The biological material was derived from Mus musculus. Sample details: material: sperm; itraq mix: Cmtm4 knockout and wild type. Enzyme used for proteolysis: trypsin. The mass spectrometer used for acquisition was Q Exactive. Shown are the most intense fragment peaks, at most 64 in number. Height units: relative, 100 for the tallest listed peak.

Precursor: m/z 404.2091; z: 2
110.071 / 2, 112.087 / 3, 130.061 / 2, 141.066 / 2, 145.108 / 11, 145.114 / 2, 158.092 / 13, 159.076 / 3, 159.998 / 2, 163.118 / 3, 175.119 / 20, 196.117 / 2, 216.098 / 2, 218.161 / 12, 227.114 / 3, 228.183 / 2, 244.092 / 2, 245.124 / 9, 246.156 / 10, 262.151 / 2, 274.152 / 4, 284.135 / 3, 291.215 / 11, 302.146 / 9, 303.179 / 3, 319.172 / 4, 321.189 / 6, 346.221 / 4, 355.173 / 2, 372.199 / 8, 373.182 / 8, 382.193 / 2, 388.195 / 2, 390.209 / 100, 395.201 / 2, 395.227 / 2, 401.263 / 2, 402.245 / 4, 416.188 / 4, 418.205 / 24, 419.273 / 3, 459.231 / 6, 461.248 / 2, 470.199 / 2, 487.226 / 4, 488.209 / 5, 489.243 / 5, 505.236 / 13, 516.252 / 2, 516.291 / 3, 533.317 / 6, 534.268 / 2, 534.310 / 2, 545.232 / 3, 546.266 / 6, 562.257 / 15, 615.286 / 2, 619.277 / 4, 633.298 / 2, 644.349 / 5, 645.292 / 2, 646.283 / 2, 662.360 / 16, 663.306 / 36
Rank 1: (itraq4)-TGN(deam)AGSR (0.99)
Mods: an iTRAQ 4-plex tag on the N-terminus and deamidation on N3
Calculated monoisotopic mass: 806.4004 Da
Precursor error: +4.0 ppm
Matched intensity: 65%
Bonds covered: 6 of 6
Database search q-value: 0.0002
From protein: Superoxide dismutase [Cu-Zn] (Sod1, P08228)
Protein's organism: Mus musculus
Assignments:
110.071 / 2 "unknown", 112.087 / 3 "Imm-R-NH3", 130.061 / 2 "unknown", 141.066 / 2 "unknown", 145.108 / 11 "cleaved tag", 145.114 / 2 "unknown", 158.092 / 13 "y1-NH3", 159.076 / 3 "unknown", 159.998 / 2 "unknown", 163.118 / 3 "unknown", 175.119 / 20 "y1", 196.117 / 2 "unknown", 216.098 / 2 "AGS internal", 218.161 / 12 "a1", 227.114 / 3 "unknown", 228.183 / 2 "unknown", 244.092 / 2 "GN(deam)A internal", 245.124 / 9 "y2-NH3", 246.156 / 10 "b1", 262.151 / 2 "y2", 274.152 / 4 "unknown", 284.135 / 3 "unknown", 291.215 / 11 "unknown", 302.146 / 9 "y3-NH3", 303.179 / 3 "b2", 319.172 / 4 "y3", 321.189 / 6 "unknown", 346.221 / 4 "unknown", 355.173 / 2 "unknown", 372.199 / 8 "y4-H2O", 373.182 / 8 "y4-NH3", 382.193 / 2 "unknown", 388.195 / 2 "unknown", 390.209 / 100 "y4", 395.201 / 2 "precursor-H2O++", 395.227 / 2 "unknown", 401.263 / 2 "unknown", 402.245 / 4 "unknown", 416.188 / 4 "unknown", 418.205 / 24 "b3", 419.273 / 3 "unknown", 459.231 / 6 "unknown", 461.248 / 2 "a4", 470.199 / 2 "unknown", 487.226 / 4 "y5-H2O", 488.209 / 5 "y5-NH3", 489.243 / 5 "b4", 505.236 / 13 "y5", 516.252 / 2 "unknown", 516.291 / 3 "unknown", 533.317 / 6 "unknown", 534.268 / 2 "unknown", 534.310 / 2 "unknown", 545.232 / 3 "y6-NH3", 546.266 / 6 "b5", 562.257 / 15 "y6", 615.286 / 2 "b6-H2O", 619.277 / 4 "unknown", 633.298 / 2 "b6", 644.349 / 5 "unknown", 645.292 / 2 "unknown", 646.283 / 2 "unknown", 662.360 / 16 "unknown", 663.306 / 36 "unknown"